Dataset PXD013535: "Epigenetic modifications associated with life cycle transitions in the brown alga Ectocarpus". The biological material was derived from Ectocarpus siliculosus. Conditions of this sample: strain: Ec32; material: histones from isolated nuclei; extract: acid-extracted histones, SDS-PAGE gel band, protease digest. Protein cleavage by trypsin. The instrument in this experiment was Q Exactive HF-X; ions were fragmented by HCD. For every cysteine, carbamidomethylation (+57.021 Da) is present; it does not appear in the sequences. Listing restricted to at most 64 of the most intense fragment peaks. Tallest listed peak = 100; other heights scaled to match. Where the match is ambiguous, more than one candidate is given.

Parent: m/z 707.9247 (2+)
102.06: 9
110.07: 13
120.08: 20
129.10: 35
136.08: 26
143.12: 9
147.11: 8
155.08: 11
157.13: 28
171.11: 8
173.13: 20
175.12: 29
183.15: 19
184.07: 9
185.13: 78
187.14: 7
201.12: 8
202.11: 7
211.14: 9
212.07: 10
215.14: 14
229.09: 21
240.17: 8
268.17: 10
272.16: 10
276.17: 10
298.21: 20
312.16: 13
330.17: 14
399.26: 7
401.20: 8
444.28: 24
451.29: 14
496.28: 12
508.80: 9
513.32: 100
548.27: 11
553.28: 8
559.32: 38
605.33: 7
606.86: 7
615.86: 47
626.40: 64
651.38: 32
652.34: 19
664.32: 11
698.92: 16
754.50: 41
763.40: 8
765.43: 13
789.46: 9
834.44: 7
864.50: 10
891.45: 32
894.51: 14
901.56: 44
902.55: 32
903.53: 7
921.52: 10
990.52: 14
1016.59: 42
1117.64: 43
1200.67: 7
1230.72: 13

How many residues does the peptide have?
It has 12 residues.

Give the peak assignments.
175.12  y1+ +R
513.32  y4+ +PIQ
626.40  y5+ +L
754.50  y6+ +K
901.56  y7+ +F
451.29  y7++
1016.59  y8+ +D
508.80  y8++
1117.64  y9+ +T
559.32  y9++
1230.72  y10+ +L
615.86  y10++
651.38  y11++ +A
185.13  b2+ +LA
298.21  b3+ +L
399.26  b4+ +T
789.46  b7+ +DFK
606.86  y10-H2O++
157.13  a2+
698.92  precursor-H2O++
183.15  internal LP-CO
187.14  internal LT-CO
211.14  internal LP
215.14  internal LT
276.17  internal FK
312.16  internal LTD-H2O
330.17  internal LTD
401.20  internal ALTD
120.08  immonium F

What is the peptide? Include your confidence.
LALTDFKLPIQR
Reliability: 0.99
Lower-ranked matches: n/a

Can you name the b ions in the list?
b2, b3, b4 and b7.

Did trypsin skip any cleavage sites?
1 skipped, after K7.

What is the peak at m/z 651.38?
The ion y11++ gives the peak at m/z 651.38; it corresponds to the last 11 residues (ALTDFKLPIQR), charge 2+.

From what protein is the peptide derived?
Large ribosomal subunit protein eL14 domain-containing protein (Esi_0118_0023, D7FI71), residues 55 to 66.